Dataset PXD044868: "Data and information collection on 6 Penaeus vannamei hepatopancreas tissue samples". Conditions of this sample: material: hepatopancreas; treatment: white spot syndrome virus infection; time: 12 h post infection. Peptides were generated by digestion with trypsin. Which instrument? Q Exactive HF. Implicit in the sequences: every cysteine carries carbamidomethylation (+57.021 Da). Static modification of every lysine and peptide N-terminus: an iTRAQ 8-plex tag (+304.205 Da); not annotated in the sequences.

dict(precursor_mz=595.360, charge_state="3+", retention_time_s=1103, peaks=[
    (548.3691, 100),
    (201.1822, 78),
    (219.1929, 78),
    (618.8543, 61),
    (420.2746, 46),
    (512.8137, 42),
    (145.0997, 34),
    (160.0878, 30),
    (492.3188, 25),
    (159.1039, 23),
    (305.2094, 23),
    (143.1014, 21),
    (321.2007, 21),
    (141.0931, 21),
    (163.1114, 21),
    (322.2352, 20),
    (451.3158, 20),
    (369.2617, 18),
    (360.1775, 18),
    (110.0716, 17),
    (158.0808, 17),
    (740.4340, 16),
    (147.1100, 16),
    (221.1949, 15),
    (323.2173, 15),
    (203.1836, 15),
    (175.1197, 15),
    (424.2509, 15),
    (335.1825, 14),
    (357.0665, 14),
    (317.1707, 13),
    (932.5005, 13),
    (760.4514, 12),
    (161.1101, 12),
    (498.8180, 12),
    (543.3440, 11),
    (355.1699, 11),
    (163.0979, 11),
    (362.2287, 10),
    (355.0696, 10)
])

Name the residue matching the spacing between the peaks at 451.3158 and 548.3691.
Here the gap is 97.0533, a match for proline (P) with its residue mass of 97.0528.

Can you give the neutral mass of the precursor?
The calculation (m/z − 1.00728) × 3 returns 1783.058 Da.

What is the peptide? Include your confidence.
GKTEPDPK [0.98]

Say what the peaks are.
548.3691 is y2; 618.8543 is b6++; 512.8137 is b4++; 305.2094 is intact tag; 451.3158 is y1; 760.4514 is y4; 362.2287 is b1

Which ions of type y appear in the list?
y1, y2 and y4.

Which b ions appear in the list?
b1, b4 and b6.

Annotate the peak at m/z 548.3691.
You are looking at y2 at m/z 548.3691, which corresponds to the last 2 residues (PK), charge 1+.